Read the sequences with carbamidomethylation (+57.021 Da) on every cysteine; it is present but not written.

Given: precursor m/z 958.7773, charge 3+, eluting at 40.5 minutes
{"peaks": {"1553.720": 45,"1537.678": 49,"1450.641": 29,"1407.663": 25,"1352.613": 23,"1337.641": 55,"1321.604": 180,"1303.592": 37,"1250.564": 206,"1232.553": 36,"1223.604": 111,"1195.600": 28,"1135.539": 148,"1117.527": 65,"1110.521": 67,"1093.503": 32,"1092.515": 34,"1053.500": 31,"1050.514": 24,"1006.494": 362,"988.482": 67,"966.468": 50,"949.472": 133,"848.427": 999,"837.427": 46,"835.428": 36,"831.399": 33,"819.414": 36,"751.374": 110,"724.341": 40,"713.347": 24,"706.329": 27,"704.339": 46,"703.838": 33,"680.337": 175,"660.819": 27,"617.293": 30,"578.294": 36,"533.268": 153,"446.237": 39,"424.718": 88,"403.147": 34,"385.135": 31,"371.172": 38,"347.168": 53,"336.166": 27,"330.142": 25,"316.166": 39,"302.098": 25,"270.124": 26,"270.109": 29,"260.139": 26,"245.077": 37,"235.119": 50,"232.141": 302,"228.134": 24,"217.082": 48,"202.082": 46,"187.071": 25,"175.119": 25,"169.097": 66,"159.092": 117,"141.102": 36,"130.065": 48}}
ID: WTTPHTIESGLNSEADEGTPAFSVDGR
Certainty: 99%
Other candidates: n/a
Modified residues: none
Formula: C123H184N34O46
Calculated monoisotopic mass: 2873.3104 Da
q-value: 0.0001
Precursor neutral mass: 2873.310 Da
Order taken from the database: W1-T6
Interpreted peaks: {"PA-CO internal": 141.102, "imm W": 159.092, "PA internal": 169.097, "y1": 175.119, "AD internal": 187.071, "NS internal": 202.082, "ES internal": 217.082, "LN internal": 228.134, "y2": 232.141, "PH internal": 235.119, "DE internal": 245.077, "a2": 260.139, "b2-H2O": 270.124, "DEG internal": 302.098, "PAF internal": 316.166, "y3-NH3": 330.142, "TPH internal": 336.166, "y3": 347.168, "b3-H2O": 371.172, "SEAD internal": 403.147, "y8++": 424.718, "y4": 446.237, "y5": 533.268, "PHTIE internal": 578.294, "PAFSVD internal": 617.293, "b12-NH3++": 660.819, "y6": 680.337, "b13-H2O++": 703.838, "b13-H2O++ 13C": 704.339, "b6-H2O": 706.329, "b6": 724.341, "y7": 751.374, "b7-H2O": 819.414, "y8-NH3": 831.399, "b7": 837.427, "y8": 848.427, "y9": 949.472, "b8": 966.468, "y10-H2O": 988.482, "y10": 1006.494, "b9": 1053.500, "b10-H2O": 1092.515, "b10": 1110.521, "y11-H2O": 1117.527, "y11": 1135.539, "b11": 1223.604, "y12-H2O": 1232.553, "y12": 1250.564, "y13-H2O": 1303.592, "y13": 1321.604, "b12": 1337.641, "b13-NH3": 1407.663, "y14": 1450.641, "y15": 1537.678, "b14": 1553.720}

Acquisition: The sample under study is from Prevotella intermedia ATCC 25611 = DSM 20706. Sample details: strain: ATCC 25611. The enzyme used for digestion was trypsin. These spectra were measured on Orbitrap Fusion Lumos.